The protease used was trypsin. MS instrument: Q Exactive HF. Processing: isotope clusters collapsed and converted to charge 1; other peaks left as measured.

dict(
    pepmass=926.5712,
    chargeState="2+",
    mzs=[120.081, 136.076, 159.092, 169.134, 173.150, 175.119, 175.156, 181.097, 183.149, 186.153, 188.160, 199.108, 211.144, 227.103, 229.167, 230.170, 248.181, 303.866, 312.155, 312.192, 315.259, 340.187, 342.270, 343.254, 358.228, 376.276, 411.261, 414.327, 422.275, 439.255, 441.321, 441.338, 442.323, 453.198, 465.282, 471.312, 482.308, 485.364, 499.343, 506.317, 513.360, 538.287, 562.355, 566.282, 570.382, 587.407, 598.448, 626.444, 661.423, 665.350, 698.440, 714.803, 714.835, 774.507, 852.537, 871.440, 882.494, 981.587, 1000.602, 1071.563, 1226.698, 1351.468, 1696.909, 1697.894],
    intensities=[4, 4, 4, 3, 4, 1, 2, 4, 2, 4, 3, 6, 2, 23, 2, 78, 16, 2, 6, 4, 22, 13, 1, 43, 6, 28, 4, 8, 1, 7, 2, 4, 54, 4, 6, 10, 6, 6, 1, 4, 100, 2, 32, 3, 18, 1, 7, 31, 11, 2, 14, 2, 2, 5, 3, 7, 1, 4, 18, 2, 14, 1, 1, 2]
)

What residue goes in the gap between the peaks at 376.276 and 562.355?
The residue matching the gap of 186.079 is tryptophan (W), residue mass 186.079.

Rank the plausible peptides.
[+229.1629]-LVAIPEPEIVWK[+229.1629] (confident, 99%)

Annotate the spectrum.
immonium W at 159.092, int(IP-CO) at 183.149, int(PE-CO) at 199.108, int(IP) at 211.144, int(PE) at 227.103, intact tag at 230.170, a1+ at 315.259, int(IPE) at 340.187, b1+ at 343.254, y1+ at 376.276, a2+ at 414.327, int(PEIV) at 439.255, b2+ at 442.323, int(PEPE) at 453.198, a3+ at 485.364, b3+ at 513.360, y2+ at 562.355, int(PEPEI) at 566.282, a4+ at 598.448, b4+ at 626.444, y3+ at 661.423, int(PEPEIV) at 665.350, y4+ at 774.507, b6+ at 852.537, y6+ at 1000.602, y8+ at 1226.698

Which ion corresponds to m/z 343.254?
m/z 343.254: b1+, the first residue (L), charge 1+.

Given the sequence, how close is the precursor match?
m/z calculated: 926.5711. Resulting error: +0.2 ppm.

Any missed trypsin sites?
No missed sites.